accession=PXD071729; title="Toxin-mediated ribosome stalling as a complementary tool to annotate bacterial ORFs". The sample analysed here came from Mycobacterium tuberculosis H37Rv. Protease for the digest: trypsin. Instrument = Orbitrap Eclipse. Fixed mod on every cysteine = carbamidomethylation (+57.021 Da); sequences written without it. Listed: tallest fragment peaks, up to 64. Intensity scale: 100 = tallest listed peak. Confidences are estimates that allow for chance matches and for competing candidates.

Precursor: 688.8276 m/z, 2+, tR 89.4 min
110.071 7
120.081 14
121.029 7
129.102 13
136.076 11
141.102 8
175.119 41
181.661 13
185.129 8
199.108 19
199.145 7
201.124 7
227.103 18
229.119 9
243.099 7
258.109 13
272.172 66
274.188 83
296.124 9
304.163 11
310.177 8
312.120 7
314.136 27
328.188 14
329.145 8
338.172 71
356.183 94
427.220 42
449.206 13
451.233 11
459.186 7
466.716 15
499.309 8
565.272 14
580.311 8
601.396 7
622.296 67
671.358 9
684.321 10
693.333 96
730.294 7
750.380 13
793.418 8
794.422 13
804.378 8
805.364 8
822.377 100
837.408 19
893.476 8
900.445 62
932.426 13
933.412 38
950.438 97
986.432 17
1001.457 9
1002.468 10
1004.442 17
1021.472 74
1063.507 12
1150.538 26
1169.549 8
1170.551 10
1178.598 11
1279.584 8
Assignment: PESYPDAVEDVR
Confidence: 90%
Alternative assignments: none found
Mods: none
Mass error: +10.9 ppm
Cleavages seen: 6 of 11
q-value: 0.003
Peptide ends: one end was not made by the enzyme
Order taken from the database: P5-D10
Annotated peaks: 175.119: y(1) | 274.188: y(2) | 900.445: y(8) | 1063.507: y(9) | 1150.538: y(10) | 1279.584: y(11) | 227.103: b(2) | 314.136: b(3) | 296.124: b(3)-H2O | 459.186: b(4)-H2O | 199.108: a(2) | 136.076: Y immonium